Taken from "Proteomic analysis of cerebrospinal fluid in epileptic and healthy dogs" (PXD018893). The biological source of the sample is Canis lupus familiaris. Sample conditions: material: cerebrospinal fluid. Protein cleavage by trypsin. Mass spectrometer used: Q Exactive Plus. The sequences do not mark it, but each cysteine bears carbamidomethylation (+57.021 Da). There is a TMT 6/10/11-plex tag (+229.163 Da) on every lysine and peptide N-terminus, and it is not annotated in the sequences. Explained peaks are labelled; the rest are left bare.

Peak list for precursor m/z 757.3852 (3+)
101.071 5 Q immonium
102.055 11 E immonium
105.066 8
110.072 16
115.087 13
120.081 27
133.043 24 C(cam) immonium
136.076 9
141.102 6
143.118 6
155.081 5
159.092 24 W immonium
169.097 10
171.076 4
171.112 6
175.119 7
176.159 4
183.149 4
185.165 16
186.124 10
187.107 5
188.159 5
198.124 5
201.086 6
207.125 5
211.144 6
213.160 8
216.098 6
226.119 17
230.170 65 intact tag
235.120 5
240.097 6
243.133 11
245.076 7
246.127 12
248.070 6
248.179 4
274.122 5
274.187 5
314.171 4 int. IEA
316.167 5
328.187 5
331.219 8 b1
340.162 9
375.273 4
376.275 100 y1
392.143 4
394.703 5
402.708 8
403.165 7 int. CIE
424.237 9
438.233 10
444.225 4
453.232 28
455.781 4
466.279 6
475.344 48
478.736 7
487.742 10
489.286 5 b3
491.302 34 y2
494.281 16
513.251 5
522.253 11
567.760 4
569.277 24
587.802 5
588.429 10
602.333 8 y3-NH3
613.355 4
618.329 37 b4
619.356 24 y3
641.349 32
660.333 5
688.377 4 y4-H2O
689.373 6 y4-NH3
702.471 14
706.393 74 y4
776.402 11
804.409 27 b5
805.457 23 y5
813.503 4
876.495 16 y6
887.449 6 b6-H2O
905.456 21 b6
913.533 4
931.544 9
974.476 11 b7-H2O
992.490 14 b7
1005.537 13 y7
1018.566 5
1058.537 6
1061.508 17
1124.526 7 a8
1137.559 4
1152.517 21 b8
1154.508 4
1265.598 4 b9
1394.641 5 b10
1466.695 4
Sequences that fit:
1. TGTEWTSCIEAVSQDK 99%
Monoisotopic mass: 2269.1302 Da
Intensity explained: 49%
Bond coverage: 14 of 15
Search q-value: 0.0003
Protein's organism: Canis lupus
Precursor neutral mass: 2269.134 Da